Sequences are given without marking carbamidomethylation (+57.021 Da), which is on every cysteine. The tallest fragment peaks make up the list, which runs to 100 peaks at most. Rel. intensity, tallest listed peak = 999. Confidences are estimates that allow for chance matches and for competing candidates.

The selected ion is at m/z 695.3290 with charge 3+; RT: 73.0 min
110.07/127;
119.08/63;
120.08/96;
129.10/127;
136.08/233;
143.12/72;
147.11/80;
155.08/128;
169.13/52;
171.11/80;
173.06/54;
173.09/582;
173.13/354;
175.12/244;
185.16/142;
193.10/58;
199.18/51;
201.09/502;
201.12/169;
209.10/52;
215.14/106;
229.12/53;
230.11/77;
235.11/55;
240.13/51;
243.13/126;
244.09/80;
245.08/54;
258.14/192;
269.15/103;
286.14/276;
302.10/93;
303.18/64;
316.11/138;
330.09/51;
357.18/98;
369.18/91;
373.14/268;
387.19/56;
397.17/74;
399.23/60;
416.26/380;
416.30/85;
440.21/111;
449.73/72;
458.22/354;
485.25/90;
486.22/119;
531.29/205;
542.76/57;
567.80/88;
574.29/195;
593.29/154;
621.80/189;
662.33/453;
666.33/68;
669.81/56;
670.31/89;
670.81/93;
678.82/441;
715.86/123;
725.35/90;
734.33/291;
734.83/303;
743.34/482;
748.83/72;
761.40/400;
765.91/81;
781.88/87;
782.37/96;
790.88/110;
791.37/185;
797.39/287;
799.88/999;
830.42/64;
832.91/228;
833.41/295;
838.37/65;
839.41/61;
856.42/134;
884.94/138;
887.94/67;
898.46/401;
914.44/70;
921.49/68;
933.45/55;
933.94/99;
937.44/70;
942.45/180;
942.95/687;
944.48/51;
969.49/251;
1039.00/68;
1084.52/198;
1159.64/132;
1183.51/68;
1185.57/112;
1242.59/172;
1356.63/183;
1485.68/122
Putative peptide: AEDGILENGTDAHVMDLQR
ID confidence: high, 99%
PTMs: none
Precursor mass error: +0.5 ppm
Share of listed intensity explained: 66%
Bonds covered: 17 of 18
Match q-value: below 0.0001
Matched peaks:
799.88  y14^2+
173.09  a2
201.09  b2
743.34  y13^2+
662.33  y5
678.82  y12^2+
898.46  y7
761.40  y6
416.26  y3
458.22  a5
734.83  y13-17^2+
734.33  y13-18^2+
286.14  int. DGI
373.14  b4
969.49  y8
175.12  y1
531.29  y4
1084.52  y9
621.80  y11^2+
791.37  y14-17^2+
1356.63  y12
942.45  y17^2+
1242.59  y11
201.12  int. DL-28
593.29  y10^2+
316.11  b3
884.94  y16^2+
856.42  y15^2+
110.07  imm. H
243.13  int. LE
1485.68  y13
486.22  b5
1185.57  y10
790.88  y14-18^2+
215.14  int. LE-28
933.94  y17-17^2+
357.18  int. LEN
670.81  y12-17^2+ M+1
302.10  int. EDG
485.25  y8^2+
670.31  y12-17^2+
244.09  int. EN
171.11  int. GI
449.73  y7^2+
143.12  int. GI-28
303.18  y2
399.23  int. DGIL
542.76  y9^2+
669.81  y12-18^2+
933.45  y17-18^2+
245.08  int. ED
173.06  int. DG
229.12  int. DL
209.10  int. AH

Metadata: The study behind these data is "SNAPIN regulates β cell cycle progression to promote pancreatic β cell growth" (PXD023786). The origin of the sample is Mus musculus. Proteins were cut into peptides with trypsin. Acquisition details: instrument Orbitrap Fusion Lumos, fragmentation HCD.